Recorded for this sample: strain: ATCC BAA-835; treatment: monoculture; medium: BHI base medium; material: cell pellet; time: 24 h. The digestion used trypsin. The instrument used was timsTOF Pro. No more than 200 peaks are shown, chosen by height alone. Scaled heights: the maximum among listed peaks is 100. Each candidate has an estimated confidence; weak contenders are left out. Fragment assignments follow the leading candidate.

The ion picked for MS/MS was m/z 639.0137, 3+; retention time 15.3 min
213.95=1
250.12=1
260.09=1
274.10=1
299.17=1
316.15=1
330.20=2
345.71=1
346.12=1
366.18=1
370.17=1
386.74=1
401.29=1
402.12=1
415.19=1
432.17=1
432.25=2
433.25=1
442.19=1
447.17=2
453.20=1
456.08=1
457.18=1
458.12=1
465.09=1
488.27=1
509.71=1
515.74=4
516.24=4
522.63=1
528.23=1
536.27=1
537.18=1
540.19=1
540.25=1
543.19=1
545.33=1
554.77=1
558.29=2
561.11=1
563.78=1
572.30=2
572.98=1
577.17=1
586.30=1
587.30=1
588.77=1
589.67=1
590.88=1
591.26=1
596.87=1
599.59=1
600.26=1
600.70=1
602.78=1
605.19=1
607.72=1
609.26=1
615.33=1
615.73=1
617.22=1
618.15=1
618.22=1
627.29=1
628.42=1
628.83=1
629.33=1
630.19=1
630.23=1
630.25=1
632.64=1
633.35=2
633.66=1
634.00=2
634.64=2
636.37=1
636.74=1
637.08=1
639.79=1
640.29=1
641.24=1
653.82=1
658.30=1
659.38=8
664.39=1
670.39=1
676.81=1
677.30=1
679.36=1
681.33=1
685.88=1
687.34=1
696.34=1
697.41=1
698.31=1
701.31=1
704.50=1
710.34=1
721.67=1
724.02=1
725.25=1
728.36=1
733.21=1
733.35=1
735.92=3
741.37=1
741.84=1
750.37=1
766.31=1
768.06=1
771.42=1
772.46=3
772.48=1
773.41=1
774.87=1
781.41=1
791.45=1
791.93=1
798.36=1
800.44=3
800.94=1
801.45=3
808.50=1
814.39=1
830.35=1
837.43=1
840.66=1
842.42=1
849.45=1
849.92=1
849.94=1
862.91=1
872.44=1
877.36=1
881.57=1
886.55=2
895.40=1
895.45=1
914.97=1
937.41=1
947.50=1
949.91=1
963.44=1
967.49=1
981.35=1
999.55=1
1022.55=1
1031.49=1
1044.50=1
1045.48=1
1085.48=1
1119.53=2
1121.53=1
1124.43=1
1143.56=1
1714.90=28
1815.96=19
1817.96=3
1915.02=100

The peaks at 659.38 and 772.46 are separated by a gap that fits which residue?
Spacing 113.08 -> leucine or isoleucine (L/I), residue mass 113.08.

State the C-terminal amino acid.
R (arginine).

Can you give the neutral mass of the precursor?
It comes to 1914.019 Da, via (m/z − 1.00728) × 3.

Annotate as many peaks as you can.
432.25 (y3 +EKR), 545.33 (y4 +L), 659.38 (y5 +N), 330.20 (y5++), 772.46 (y6 +I), 386.74 (y6++), 735.92 (y12++), 800.44 (y13++ +E), 1714.90 (y14 +D), 572.30 (y14+++), 1815.96 (y15 +T), 316.15 (b3 +VTD), 515.74 (b9++), 1143.56 (b10 +L), 628.83 (b11++ +I), 791.45 (y13-H2O++), 791.93 (y13-NH3++), 849.45 (y14-NH3++), 528.23 (b5-H2O), 627.29 (b6-H2O), 563.78 (b10-NH3++), 633.35 (precursor-NH3+++), 1915.02 (precursor), 346.12 (int. TDE), 447.17 (int. TDET), 433.25 (y3 isotope), 516.24 (b9++ isotope), 629.33 (b11++ isotope), 800.94 (y13++ isotope)

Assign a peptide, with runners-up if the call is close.
VTDETVRNDLINLEKR - 99%